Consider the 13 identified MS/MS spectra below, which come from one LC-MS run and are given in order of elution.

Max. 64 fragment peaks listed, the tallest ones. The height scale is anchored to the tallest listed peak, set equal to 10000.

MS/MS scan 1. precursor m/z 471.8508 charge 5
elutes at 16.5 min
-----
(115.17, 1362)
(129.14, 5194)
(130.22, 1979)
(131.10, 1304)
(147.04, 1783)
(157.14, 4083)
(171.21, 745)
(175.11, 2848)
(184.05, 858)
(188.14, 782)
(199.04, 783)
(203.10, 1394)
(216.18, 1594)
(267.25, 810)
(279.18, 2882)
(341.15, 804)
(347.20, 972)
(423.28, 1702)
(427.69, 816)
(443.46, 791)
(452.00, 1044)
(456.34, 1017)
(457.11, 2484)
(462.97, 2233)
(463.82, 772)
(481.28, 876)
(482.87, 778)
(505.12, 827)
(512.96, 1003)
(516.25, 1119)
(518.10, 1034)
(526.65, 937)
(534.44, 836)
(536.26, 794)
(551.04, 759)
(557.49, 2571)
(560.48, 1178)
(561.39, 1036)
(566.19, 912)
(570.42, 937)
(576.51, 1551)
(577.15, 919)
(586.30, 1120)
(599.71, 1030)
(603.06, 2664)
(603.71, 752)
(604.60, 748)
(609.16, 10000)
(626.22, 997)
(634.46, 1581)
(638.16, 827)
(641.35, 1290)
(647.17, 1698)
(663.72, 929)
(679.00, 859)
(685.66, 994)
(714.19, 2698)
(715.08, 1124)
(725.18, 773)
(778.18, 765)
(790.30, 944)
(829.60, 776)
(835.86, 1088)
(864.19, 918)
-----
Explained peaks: 147.04 y1 +K; 347.20 y3 +TV; 685.66 y6 +KPL; 599.71 y11^2; 663.72 y12^2 +Q; 714.19 y13^2 +T; 778.18 y14^2 +K; 864.19 y16^2 +GD; 609.16 y17^3 +P; 203.10 b2 +SD; 129.14 y1-H2O; 443.46 y4-NH3; 175.11 a2; 557.49 y5 or y15^3; 835.86 y15^2 or b16^2
Top candidate: SDTNNPGDKTQTRAPSKPLTVK
How sure: 99%
Elemental formula: C98H167N31O36 | Calculated monoisotopic mass: 2354.2190 Da | Order not fixed by the main ion series: S1-D2, T3-N5, G7-D8, T12-S16, K17-L19, T20-V21

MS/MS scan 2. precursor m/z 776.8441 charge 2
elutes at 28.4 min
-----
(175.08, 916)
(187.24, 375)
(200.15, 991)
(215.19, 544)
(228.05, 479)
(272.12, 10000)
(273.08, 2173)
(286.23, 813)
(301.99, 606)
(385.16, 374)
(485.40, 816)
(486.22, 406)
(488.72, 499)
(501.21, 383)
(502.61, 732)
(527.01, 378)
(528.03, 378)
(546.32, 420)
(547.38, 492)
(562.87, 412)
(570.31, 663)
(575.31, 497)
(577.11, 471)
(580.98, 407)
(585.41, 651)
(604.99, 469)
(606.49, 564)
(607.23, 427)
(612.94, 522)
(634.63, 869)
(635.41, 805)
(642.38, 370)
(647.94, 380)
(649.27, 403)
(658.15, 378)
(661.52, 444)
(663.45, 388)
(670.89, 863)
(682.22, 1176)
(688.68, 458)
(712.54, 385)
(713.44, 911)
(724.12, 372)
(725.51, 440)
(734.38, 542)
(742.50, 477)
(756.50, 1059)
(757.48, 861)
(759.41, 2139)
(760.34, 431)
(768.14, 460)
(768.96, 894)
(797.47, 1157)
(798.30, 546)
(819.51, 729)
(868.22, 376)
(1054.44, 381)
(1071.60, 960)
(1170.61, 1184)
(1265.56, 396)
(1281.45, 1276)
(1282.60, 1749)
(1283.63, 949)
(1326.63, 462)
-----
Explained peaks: 175.08 y1 +R; 272.12 y2 +P; 756.50 y7; 570.31 y10^2 +MHD; 228.05 b2 +NI; 682.22 b6; 797.47 b7 +D; 1281.45 b12; 200.15 a2; 798.30 b7 M+1
Top candidate: NIADMHDPSQGDPR
How sure: 90%
Elemental formula: C62H97N21O24S | Calculated monoisotopic mass: 1551.6736 Da | Order not fixed by the main ion series: N1-I2, A3-D4, M5-H6, P8-D12

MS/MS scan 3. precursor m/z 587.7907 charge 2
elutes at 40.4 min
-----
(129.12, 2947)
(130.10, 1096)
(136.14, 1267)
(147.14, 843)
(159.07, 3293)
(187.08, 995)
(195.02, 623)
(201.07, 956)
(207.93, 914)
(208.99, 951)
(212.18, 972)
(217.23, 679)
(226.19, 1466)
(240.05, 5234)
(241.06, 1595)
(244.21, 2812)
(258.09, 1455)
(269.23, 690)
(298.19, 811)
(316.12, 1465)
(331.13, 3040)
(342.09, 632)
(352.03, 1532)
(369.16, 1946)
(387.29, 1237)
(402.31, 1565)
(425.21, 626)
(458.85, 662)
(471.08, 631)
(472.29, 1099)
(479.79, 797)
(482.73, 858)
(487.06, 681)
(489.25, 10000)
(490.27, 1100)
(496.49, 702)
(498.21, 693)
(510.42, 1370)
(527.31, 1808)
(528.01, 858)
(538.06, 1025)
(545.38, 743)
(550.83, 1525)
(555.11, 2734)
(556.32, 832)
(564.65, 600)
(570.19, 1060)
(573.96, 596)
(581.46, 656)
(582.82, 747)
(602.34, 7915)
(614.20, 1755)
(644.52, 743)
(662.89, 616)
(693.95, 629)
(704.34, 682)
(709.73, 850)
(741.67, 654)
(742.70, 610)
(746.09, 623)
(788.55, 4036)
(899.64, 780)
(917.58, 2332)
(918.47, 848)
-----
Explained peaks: 147.14 y1 +K; 244.21 y2 +P; 331.13 y3 +S; 402.31 y4 +A; 489.25 y5 +S; 602.34 y6 +I; 788.55 y7 +W; 917.58 y8 +E; 258.09 b2 +EQ; 387.29 b3 +E; 129.12 y1-H2O; 226.19 y2-H2O; 472.29 y5-NH3; 899.64 y8-H2O; 240.05 b2-H2O; 369.16 b3-H2O; 545.38 a4; 159.07 imm(W); 490.27 y5 M+1; 918.47 y8 M+1
Top candidate: EQEWISASPK
How sure: 99%
Elemental formula: C52H79N13O18 | Calculated monoisotopic mass: 1173.5666 Da | Order not fixed by the main ion series: E1-Q2

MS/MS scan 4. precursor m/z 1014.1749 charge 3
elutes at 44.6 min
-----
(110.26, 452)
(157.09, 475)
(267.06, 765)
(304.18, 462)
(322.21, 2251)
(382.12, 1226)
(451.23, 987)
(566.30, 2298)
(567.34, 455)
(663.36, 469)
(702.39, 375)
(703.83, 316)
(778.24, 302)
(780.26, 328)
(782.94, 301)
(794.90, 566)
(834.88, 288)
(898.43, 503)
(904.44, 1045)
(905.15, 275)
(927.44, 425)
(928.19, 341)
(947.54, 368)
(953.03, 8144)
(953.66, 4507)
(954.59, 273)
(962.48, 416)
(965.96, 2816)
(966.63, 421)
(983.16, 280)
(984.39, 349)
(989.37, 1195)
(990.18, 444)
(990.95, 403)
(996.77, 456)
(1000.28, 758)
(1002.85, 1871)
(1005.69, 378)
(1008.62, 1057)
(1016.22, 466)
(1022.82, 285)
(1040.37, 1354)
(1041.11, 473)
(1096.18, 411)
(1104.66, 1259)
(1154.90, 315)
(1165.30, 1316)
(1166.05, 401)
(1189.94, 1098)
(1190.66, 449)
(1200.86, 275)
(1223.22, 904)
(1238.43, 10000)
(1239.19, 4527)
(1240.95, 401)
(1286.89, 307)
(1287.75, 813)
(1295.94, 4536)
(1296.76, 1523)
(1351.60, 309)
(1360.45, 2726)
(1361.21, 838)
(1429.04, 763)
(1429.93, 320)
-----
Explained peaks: 996.77 y20^2; 1040.37 y21^2 +S; 1104.66 y22^2 +E; 1238.43 y25^2 +PAV; 1295.94 y26^2 +D; 1360.45 y27^2 +E; 1429.04 y28^2 +H; 953.03 y28^3; 322.21 b3 +ALH; 451.23 b4 +E; 566.30 b5 +D; 962.48 b9; 965.96 b28^3; 989.37 b29^3 +A; 304.18 b3-H2O; 905.15 b17-H2O^2; 157.09 a2; 1189.94 b22^2 or y24^2; 1008.62 parent-H2O^3; 110.26 imm(H); 567.34 b5 M+1
Top candidate: ALHEDPAVESPVRPATRNPQLVGEGASDAG
How sure: 90%
Elemental formula: C128H206N40O46 | Calculated monoisotopic mass: 3039.5010 Da | Order not fixed by the main ion series: A1-L2, P6-V8, P11-D28

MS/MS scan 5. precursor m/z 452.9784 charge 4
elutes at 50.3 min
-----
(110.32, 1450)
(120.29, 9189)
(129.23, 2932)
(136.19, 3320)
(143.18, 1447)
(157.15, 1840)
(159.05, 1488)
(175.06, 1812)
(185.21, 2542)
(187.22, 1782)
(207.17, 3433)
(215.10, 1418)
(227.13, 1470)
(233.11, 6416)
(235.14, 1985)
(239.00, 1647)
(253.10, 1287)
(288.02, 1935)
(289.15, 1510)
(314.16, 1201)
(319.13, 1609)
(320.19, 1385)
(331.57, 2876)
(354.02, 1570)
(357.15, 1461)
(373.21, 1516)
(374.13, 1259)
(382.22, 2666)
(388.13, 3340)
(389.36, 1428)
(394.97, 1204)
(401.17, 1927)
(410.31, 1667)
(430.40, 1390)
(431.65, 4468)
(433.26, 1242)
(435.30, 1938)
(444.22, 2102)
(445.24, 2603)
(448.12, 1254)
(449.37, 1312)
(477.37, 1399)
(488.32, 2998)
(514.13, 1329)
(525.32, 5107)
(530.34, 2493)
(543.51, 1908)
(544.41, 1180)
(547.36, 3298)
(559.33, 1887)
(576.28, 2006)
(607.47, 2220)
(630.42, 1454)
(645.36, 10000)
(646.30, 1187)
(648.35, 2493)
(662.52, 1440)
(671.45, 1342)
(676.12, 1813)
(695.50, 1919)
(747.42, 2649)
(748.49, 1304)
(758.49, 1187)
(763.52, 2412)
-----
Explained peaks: 175.06 y1 +R; 388.13 y4 +VGG; 525.32 y5 +H; 662.52 y6 +H; 763.52 y7 +T; 431.65 y8^2 +V; 488.32 y9^2 +L; 185.21 b2 +SP; 314.16 b3 +E; 477.37 b4 +Y; 576.28 b5 +V; 645.36 y6-NH3; 157.15 a2 or y1-H2O; 136.19 imm(Y); 646.30 y6-NH3 M+1
Top candidate: SPEYVEELVTHHVGGR
How sure: 99%
Elemental formula: C79H121N23O26 | Calculated monoisotopic mass: 1807.8853 Da | Order not fixed by the main ion series: S1-P2, V13-G15

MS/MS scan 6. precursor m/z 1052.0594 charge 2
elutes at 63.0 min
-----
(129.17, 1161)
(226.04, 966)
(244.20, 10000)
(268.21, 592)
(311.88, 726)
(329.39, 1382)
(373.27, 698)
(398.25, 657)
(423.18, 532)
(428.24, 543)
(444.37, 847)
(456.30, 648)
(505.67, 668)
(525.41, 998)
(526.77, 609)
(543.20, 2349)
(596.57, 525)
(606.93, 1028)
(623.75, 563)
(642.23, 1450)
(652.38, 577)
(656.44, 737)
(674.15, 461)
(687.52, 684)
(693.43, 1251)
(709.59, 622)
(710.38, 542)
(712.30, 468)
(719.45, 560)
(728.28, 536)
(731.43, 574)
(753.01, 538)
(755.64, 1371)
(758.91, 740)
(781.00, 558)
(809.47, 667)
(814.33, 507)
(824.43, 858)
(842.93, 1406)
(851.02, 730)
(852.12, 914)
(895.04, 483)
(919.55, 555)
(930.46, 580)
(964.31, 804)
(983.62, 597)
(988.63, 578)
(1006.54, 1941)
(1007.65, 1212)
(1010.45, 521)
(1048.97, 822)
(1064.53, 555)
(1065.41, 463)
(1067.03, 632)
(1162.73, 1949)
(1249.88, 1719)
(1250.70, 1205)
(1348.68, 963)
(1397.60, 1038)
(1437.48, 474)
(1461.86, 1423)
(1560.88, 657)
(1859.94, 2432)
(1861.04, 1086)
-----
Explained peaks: 1162.73 y11; 1249.88 y12 +S; 1348.68 y13 +V; 1461.86 y14 +L; 731.43 y14^2; 1560.88 y15 +V; 781.00 y15^2; 895.04 y17^2 +EV; 444.37 b5; 543.20 b6 +V; 642.23 b7 +V; 755.64 b8 +L; 719.45 b15^2; 129.17 y1-H2O; 919.55 y9-NH3; 226.04 b3-H2O; 525.41 b6-H2O; 244.20 y2 or b3; 1859.94 b19 or y18; 1250.70 y12 M+1
Top candidate: DAGAEVVLVSPEGGRPPLDPK
How sure: 98%
Elemental formula: C92H151N25O31 | Calculated monoisotopic mass: 2102.1008 Da | Order not fixed by the main ion series: D1-A4, P11-R15, P16-K21

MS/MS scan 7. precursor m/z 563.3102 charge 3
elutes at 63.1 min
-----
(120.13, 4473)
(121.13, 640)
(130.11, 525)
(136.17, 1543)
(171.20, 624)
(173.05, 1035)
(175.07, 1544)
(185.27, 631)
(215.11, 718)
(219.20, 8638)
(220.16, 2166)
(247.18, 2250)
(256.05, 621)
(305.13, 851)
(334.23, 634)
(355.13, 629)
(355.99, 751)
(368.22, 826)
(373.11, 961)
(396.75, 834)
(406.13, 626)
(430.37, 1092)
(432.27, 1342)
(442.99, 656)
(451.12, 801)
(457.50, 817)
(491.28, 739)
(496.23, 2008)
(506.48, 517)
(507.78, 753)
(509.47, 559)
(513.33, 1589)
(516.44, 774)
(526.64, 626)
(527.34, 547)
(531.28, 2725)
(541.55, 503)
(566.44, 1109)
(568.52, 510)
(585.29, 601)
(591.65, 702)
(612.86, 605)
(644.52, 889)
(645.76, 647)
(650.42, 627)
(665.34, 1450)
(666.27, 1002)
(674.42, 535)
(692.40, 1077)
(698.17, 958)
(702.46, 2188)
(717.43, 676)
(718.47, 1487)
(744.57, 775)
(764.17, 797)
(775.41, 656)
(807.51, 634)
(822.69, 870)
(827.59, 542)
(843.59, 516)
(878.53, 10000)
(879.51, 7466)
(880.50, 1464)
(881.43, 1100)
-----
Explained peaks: 175.07 y1 +R; 373.11 y3 +PT; 430.37 y4 +G; 531.28 y5 +T; 644.52 y6 +L; 807.51 y7 +Y; 878.53 y8 +A; 674.42 y13^2; 171.20 b3^2 +RAL; 513.33 b5 +DG; 496.23 b5-NH3; 396.75 b8-H2O^2; 432.27 b9-H2O^2; 698.17 b14-H2O^2; 136.17 imm(Y)
Top candidate: RALDGPLSAYLTGPTR
How sure: 99%
Elemental formula: C74H122N22O23 | Calculated monoisotopic mass: 1686.9053 Da | Order not fixed by the main ion series: R1-L3, D4-G5, P6-S8, P14-T15

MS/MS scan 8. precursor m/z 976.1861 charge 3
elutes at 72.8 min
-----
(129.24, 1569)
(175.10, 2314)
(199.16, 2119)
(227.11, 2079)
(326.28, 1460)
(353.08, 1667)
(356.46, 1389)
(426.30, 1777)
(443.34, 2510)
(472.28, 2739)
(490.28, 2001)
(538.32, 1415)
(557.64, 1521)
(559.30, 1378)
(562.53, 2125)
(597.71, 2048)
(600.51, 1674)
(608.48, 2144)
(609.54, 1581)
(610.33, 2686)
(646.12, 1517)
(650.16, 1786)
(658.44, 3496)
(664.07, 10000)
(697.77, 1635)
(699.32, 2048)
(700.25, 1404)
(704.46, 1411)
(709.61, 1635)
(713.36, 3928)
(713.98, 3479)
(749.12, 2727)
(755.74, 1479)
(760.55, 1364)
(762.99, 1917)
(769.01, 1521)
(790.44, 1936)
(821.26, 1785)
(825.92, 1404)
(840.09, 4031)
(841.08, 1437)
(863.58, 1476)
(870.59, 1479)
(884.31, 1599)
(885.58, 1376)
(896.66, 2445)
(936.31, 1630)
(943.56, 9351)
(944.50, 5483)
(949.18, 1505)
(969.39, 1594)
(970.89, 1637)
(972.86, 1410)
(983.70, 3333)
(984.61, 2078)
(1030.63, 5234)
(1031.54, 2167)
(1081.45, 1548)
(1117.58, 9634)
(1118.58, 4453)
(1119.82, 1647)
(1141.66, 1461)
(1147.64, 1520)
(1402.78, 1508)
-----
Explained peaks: 175.10 y1 +R; 943.56 y8; 472.28 y8^2; 1030.63 y9 +S; 1117.58 y10 +S; 559.30 y10^2; 1402.78 y13 +ATI; 972.86 y19^2; 227.11 b2 +LL; 326.28 b3 +V; 983.70 b9; 1141.66 b11 +SA; 664.07 b13^2 +GQ; 713.36 b14^2 +V; 762.99 b15^2 +V; 949.18 b19^2; 704.46 b14-H2O^2; 840.09 b17-H2O^2; 896.66 b18-H2O^2; 199.16 a2; 944.50 y8 M+1; 984.61 b9 M+1; 1031.54 y9 M+1; 1118.58 y10 M+1
Top candidate: LLVKEGDEVSAGQVVATISSPETEAQLR
How sure: 90%
Elemental formula: C125H212N34O46 | Calculated monoisotopic mass: 2925.5295 Da | Order not fixed by the main ion series: K4-V9, S10-A11, G12-Q13, A16-I18, P21-L27

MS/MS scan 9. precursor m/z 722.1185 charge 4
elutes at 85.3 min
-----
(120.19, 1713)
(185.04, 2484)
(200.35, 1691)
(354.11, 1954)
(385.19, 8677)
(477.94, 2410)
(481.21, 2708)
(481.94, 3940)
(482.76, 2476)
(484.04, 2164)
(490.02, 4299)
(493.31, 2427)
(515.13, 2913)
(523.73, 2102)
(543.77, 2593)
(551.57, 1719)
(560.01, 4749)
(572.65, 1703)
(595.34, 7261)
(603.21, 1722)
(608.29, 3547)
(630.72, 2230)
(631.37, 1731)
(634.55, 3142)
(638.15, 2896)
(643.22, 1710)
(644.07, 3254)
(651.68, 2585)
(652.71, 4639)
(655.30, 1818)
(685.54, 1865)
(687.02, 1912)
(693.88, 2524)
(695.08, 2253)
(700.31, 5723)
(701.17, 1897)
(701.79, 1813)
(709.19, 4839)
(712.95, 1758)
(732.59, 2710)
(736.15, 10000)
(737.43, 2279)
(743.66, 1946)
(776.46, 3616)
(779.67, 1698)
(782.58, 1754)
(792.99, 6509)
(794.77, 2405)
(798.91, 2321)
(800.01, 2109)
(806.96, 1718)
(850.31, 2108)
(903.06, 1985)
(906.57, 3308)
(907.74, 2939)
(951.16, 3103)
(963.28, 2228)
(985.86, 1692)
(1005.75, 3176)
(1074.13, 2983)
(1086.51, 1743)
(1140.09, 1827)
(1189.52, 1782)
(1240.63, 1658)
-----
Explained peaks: 385.19 y3 +PIR; 493.31 y8^2; 1086.51 y9 +T; 543.77 y9^2; 608.29 y10^2 +E; 644.07 y11^2 +A; 700.31 y12^2 +L; 736.15 y13^2 +A; 906.57 y16^2 +DLI; 963.28 y17^2 +L; 185.04 b2 +IA; 603.21 b5 +DRM[Oxidation]; 481.21 b8^2 +EDN; 1189.52 b10 +LD; 595.34 b10^2; 651.68 b11^2 +L; 951.16 b17^2
Top candidate: IADRM[Oxidation]EDNLDLIALAETWDNGKPIR
How sure: 99%
Elemental formula: C124H201N35O42S | Calculated monoisotopic mass: 2884.4389 Da | Order not fixed by the main ion series: I1-A2, D3-M5, E6-N8, W18-K22, P23-R25

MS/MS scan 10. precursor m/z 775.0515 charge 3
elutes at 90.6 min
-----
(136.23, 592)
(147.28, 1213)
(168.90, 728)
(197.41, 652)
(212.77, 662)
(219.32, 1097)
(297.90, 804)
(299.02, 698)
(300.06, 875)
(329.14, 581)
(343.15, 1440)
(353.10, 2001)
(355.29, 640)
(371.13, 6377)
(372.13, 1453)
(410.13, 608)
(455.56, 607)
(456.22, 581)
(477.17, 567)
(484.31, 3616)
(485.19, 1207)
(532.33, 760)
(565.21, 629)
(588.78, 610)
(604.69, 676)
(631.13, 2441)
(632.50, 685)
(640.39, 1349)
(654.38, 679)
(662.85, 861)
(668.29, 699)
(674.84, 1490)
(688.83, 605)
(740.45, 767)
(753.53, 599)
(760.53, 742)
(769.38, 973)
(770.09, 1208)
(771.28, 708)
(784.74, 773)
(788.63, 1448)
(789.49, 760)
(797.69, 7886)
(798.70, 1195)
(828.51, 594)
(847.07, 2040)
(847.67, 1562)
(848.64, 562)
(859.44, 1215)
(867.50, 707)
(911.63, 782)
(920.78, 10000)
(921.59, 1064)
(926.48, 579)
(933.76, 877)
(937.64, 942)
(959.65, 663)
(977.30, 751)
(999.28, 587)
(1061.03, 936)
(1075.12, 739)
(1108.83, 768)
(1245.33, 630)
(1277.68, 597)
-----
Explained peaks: 147.28 y1 +K; 588.78 y11^2; 654.38 y12^2 +M; 740.45 y14^2 +GD; 797.69 y16^2 +GG; 847.07 y17^2 +V; 920.78 y18^2 +F; 300.06 b3 +[Gln->pyro-Glu]-QST; 371.13 b4 +A; 484.31 b5 +I; 631.13 b6 +F; 959.65 y8-H2O; 788.63 y16-H2O^2; 353.10 b4-H2O; 343.15 a4; 456.22 a5; 372.13 b4 M+1; 485.19 b5 M+1
Top candidate: [Gln->pyro-Glu]-QSTAIFVGGGDMAAGERVFEAVK
How sure: 99%
Elemental formula: C102H159N27O33S | Calculated monoisotopic mass: 2322.1314 Da | Order not fixed by the main ion series: Q1-T3, G10-D11, A13-V22

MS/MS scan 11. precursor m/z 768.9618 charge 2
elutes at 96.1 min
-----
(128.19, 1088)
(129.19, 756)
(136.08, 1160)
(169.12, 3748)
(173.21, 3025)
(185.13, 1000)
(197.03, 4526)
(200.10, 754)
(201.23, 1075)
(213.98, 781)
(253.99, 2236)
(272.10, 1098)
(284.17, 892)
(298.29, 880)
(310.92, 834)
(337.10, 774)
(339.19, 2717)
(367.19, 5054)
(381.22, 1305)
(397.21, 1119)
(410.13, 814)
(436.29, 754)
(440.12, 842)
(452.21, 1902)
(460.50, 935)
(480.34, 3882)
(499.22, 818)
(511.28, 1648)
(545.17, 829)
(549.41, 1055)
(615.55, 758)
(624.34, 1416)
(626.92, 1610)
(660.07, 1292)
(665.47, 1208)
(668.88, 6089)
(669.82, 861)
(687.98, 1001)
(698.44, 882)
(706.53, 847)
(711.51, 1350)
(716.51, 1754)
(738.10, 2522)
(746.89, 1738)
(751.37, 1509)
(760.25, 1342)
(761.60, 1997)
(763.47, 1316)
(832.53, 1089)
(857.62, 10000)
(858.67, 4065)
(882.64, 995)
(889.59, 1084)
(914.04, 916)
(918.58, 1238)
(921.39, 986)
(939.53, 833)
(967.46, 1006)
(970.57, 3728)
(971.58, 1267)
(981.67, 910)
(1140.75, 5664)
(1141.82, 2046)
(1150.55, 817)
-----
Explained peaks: 857.62 y8; 970.57 y9 +L; 1140.75 y11 +GL; 668.88 y13^2 +PV; 201.23 b2 +SI; 298.29 b3 +P; 397.21 b4 +V; 436.29 b5-H2O; 549.41 b6-H2O; 173.21 a2; 858.67 y8 M+1; 971.58 y9 M+1; 1141.82 y11 M+1
Top candidate: SIPVGLLPWGVAISK
How sure: 90%
Elemental formula: C74H121N17O18 | Calculated monoisotopic mass: 1535.9076 Da | Order not fixed by the main ion series: S1-I2, G5-L6, P8-K15

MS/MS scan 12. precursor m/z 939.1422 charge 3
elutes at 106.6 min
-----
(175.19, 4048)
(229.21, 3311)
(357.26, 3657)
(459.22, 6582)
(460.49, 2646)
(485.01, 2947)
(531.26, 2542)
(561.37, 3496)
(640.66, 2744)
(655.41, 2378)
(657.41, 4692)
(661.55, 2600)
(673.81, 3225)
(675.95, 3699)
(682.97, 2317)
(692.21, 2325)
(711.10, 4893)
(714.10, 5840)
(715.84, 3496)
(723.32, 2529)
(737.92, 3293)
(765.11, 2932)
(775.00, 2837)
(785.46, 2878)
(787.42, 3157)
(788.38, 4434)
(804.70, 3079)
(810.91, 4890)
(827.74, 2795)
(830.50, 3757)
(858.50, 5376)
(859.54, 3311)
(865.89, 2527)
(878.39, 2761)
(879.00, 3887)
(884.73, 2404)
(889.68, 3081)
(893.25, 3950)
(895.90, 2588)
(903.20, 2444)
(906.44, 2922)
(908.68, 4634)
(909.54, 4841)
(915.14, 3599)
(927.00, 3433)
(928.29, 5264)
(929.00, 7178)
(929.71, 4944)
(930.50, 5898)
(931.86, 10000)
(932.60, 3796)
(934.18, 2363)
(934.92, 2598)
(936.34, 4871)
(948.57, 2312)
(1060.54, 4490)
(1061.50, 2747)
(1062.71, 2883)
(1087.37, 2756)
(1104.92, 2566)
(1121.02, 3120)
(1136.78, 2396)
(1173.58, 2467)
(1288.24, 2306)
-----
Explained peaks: 175.19 y1 +R; 459.22 y4 +GQV; 787.42 y7 +NLT; 858.50 y8 +A; 929.71 y9 +A; 1060.54 y10 +M; 1173.58 y11 +L; 229.21 b2 +VE; 765.11 b15^2; 878.39 b17^2 +NL; 655.41 y6-H2O; 934.92 b18-H2O^2; 859.54 y8 M+1; 1061.50 y10 M+1
Top candidate: VEGVAGTWADLTDNVNLMAANLTGQVR
How sure: 90%
Elemental formula: C120H195N35O41S | Calculated monoisotopic mass: 2814.3970 Da | Order not fixed by the main ion series: V1-E2, G3-V15, N21-T23, G24-V26

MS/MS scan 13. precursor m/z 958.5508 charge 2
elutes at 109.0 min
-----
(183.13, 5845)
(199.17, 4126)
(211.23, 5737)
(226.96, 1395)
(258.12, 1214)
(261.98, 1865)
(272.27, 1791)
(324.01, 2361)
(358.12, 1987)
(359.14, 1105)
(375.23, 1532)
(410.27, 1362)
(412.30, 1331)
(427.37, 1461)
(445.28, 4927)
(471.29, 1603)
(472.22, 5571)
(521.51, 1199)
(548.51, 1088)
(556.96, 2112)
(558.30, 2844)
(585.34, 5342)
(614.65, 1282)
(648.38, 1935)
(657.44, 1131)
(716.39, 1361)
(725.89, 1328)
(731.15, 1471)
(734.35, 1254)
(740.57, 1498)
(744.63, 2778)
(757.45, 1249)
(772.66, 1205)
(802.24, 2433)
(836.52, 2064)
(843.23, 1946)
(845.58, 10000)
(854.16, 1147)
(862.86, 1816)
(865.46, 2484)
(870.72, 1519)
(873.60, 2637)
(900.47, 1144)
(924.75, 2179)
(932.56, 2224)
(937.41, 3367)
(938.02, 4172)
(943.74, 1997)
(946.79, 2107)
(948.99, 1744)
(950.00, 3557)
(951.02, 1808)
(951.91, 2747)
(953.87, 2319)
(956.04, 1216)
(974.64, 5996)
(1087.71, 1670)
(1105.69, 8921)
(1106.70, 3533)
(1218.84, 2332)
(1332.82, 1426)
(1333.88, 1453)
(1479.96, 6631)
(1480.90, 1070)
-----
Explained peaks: 445.28 y4; 558.30 y5 +L; 657.44 y6 +V; 744.63 y7 +S; 873.60 y8 +E; 974.64 y9 +T; 1105.69 y10 +M; 1218.84 y11 +I; 1332.82 y12 +N; 1479.96 y13 +F; 740.57 y13^2; 845.58 y15^2 +PI; 427.37 y4-H2O; 1087.71 y10-H2O; 924.75 b8-H2O; 199.17 a2; 950.00 parent-H2O^2; 1106.70 y10 M+1; 1333.88 y12 M+1; 1480.90 y13 M+1
Top candidate: ILPIFNIMTESVLGLQK
How sure: 99%
Elemental formula: C89H150N20O24S | Calculated monoisotopic mass: 1915.0853 Da | Order not fixed by the main ion series: P3-I4, G14-K17

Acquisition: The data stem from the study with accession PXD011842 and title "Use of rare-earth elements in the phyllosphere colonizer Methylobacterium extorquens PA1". Material from Methylorubrum extorquens PA1 was analysed. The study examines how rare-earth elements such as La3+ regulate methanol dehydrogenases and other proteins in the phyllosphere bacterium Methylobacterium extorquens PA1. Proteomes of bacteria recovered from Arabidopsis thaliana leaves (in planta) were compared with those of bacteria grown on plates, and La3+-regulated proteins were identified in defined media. The sample: strain: PA1; material: bacterial cells. Digestion of the proteins employed trypsin. Spectra were acquired by HCD fragmentation; the instrument was Orbitrap Fusion. MS2 resolution: low (0.5 m/z tolerance).